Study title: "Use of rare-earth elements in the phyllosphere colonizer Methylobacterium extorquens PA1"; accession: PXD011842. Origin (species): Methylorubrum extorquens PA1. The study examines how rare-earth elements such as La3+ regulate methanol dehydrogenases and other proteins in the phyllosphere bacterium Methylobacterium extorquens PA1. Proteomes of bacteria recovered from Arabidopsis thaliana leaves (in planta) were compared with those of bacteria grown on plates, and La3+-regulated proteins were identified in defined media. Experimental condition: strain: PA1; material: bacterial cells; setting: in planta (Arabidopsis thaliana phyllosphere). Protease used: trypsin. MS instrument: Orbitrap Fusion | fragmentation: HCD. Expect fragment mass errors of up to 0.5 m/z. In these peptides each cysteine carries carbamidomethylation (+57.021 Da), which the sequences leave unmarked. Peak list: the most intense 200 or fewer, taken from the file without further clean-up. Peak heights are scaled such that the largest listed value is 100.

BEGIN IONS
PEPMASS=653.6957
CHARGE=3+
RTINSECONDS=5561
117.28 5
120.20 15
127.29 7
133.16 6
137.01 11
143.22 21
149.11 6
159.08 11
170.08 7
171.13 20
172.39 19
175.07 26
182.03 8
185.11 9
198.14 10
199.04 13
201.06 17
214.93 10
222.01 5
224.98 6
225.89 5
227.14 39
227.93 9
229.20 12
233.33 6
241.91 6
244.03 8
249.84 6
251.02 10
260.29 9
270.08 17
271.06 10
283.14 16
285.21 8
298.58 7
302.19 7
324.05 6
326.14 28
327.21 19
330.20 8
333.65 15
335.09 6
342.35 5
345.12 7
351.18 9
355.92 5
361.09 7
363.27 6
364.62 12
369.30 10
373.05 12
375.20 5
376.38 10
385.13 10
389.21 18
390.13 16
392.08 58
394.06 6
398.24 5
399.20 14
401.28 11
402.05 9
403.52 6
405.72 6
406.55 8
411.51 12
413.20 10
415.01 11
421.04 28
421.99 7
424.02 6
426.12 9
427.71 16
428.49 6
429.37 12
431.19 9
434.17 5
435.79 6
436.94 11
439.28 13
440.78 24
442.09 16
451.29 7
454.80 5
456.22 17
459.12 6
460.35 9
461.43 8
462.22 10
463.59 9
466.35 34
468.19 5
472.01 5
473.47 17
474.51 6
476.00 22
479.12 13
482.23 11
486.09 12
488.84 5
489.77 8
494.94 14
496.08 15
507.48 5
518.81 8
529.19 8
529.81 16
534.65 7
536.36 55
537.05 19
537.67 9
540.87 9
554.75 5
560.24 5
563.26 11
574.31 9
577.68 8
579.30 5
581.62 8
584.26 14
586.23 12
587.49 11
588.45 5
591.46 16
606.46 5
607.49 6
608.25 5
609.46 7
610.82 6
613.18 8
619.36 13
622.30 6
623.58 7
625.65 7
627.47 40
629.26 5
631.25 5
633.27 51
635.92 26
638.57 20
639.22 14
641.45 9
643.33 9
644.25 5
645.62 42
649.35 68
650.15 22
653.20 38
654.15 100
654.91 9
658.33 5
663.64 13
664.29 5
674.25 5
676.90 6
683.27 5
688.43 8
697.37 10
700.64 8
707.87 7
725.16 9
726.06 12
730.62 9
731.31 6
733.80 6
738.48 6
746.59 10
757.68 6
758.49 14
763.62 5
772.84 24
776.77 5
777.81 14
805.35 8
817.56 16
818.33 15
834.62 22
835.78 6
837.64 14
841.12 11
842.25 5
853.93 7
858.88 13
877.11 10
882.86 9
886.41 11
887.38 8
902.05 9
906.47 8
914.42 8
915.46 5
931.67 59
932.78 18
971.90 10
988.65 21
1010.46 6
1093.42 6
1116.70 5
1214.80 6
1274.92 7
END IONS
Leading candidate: VAPEVIFNTGPGQIFTIR (firm)
Mods: none
Formula: C91H143N23O25
Precursor mass error: +1.4 ppm
Bond coverage: 9 of 17
Order not shown by the fragments: V1-A2, P3-I6, F7-T9, G12-Q13, T16-I17
Identified fragments: 649.35 y5, 931.67 y8, 536.36 y4, 466.35 y8 2+, 175.07 y1, 834.62 y7, 650.15 y5 M+1, 143.22 a2, 988.65 y9, 171.13 b2, 389.21 y3, 932.78 y8 M+1, 120.20 imm(F), 494.94 y9 2+, 609.46 b6, 835.78 y7 M+1